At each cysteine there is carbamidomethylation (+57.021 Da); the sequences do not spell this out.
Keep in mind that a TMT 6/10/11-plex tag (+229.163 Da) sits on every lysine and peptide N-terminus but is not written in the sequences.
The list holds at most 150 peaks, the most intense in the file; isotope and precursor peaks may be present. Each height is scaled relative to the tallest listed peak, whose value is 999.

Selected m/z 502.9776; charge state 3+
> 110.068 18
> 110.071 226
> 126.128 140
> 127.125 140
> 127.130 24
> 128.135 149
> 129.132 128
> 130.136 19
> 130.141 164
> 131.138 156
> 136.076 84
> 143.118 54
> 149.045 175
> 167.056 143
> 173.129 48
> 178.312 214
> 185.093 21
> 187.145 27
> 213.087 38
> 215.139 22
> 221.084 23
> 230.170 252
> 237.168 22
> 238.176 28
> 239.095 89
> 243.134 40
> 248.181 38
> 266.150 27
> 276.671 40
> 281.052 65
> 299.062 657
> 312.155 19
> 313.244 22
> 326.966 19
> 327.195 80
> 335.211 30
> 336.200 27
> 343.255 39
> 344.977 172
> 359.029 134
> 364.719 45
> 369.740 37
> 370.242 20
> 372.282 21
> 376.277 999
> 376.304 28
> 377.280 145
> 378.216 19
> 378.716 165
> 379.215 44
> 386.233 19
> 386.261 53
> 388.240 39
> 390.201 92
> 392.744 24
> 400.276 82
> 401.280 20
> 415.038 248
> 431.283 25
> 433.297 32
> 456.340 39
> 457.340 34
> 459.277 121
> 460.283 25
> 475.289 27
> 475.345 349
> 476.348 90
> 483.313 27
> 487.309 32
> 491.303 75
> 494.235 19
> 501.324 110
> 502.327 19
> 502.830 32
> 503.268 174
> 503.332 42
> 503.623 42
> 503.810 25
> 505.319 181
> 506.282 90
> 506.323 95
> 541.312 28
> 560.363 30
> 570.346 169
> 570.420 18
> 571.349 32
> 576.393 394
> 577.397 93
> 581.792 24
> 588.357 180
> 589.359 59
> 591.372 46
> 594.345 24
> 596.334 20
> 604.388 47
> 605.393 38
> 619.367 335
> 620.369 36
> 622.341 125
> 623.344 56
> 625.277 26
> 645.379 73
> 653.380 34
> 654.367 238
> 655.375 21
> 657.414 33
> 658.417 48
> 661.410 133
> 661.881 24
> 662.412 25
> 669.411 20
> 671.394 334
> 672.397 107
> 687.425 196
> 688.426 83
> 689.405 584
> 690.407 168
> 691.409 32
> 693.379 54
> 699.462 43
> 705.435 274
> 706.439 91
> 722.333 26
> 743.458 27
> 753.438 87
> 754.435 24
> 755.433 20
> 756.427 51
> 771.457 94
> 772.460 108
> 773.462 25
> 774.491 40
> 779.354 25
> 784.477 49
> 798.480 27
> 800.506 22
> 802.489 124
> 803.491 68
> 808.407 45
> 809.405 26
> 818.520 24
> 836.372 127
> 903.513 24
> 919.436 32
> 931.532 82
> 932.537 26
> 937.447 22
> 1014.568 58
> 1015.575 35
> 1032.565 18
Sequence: GLTSTIETVK - 99%
Mods: only the fixed ones
Elemental formula: C61[13C]8H121N13[15N]2O21
Calculated monoisotopic mass: 1505.9071 Da
Precursor mass error: +2.6 ppm
Intensity explained: 49%
Bond coverage: 8 of 9
Measured neutral mass: 1505.911 Da
Order taken from the database: G1-L2
Annotated peaks:
y_1: 376.277
y_2: 475.345
y_2 2+: 238.176
y_3: 576.393
y_4: 705.435
y_5: 818.520
b_2: 400.276
b_3: 501.324
b_4: 588.357
b_5: 689.405
b_6: 802.489
b_7: 931.532
y_4-H2O: 687.425
y_5-H2O: 800.506
b_3-H2O: 483.313
b_4-H2O: 570.346
b_5-H2O: 671.394
b_6-H2O: 784.477
b_8-H2O: 1014.568
a_2: 372.282
a_4: 560.363
a_5: 661.410
a_6: 774.491
intact tag: 230.170
tag reporter: 126.128
tag reporter: 127.125
tag reporter: 127.130
tag reporter: 128.135
tag reporter: 129.132
tag reporter: 130.136
tag reporter: 130.141
tag reporter: 131.138
y_1 iso1: 377.280
b_2 iso1: 401.280
y_2 iso1: 476.348
b_3 iso1: 502.327
b_4-H2O iso1: 571.349
y_3 iso1: 577.397
b_4 iso1: 589.359
a_5 iso1: 662.412
b_5-H2O iso1: 672.397
y_4-H2O iso1: 688.426
b_5 iso1: 690.407
b_5 iso2: 691.409
y_4 iso1: 706.439
b_6 iso1: 803.491
b_7 iso1: 932.537
b_8-H2O iso1: 1015.575
Probable second peptide in the scan: EFLHVYDK, charge 3, m/z 503.62; its peaks: y_2 491.303, b_2 506.282, b_3 619.367, y_3 654.367, y_4 753.438, b_4 756.427

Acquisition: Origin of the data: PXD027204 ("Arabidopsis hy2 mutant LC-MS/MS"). Species: Arabidopsis thaliana. The study asks how the phytochromobilin synthase gene HY2 takes part in the salt stress response of Arabidopsis. Seedlings of wild type (Col-4) and the hy2 mutant were treated with 200 mM NaCl or water (mock) for 5 h. Proteins were compared by TMT6-labelled quantitative proteomics with peptide pre-fractionation. Conditions of this sample: strain: Col-4; material: seedlings; genotype: wild type; medium: half-strength Murashige and Skoog, 1% sucrose, agar; fraction: 5. Digestion of the proteins employed trypsin. Note that the data were acquired on Orbitrap Fusion Lumos with HCD fragmentation.